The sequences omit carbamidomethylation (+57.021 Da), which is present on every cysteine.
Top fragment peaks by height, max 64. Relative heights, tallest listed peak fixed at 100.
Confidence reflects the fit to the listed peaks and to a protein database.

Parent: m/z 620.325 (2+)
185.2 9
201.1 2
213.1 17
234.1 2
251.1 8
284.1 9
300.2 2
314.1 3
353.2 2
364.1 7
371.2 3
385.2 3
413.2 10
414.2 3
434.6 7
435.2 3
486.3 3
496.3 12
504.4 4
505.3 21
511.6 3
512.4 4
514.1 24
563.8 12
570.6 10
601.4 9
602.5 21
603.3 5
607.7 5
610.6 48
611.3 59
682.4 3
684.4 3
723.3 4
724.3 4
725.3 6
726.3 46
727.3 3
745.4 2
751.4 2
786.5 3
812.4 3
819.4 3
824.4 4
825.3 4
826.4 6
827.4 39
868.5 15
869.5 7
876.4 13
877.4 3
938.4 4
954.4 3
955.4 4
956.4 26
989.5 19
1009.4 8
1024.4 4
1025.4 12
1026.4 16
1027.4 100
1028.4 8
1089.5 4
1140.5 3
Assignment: VLAETPDSFEK[+4.0251]
Estimated probability: 99%
Alternatives: -
PTMs: a SILAC label on K11 | Calculated mass: 1238.6332 Da | Bonds covered: 6 of 10 | Neutral mass: 1238.635 Da | Residues whose order the peaks leave open: P6-E10
Fragment annotation:
y9	1027.4
y6	726.3
y7	827.4
y8	956.4
y9-18^2+	505.3
b2	213.1
b5-18 or y4-18	496.3
y10^2+	570.6
b4	413.2
a2	185.2
b3	284.1
y9-18	1009.4
y9 13C	1028.4
y8-18	938.4
b10	1089.5
a5	486.3
a4	385.2
y6 13C	727.3
y10	1140.5

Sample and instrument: Species sampled: Homo sapiens. Sample conditions: strain: 293T; material: cell lysate; extract: streptavidin affinity purification. For digestion, trypsin was used. Measurements were performed with LTQ Orbitrap Velos as the instrument. MS2 resolution: low (0.5 m/z tolerance).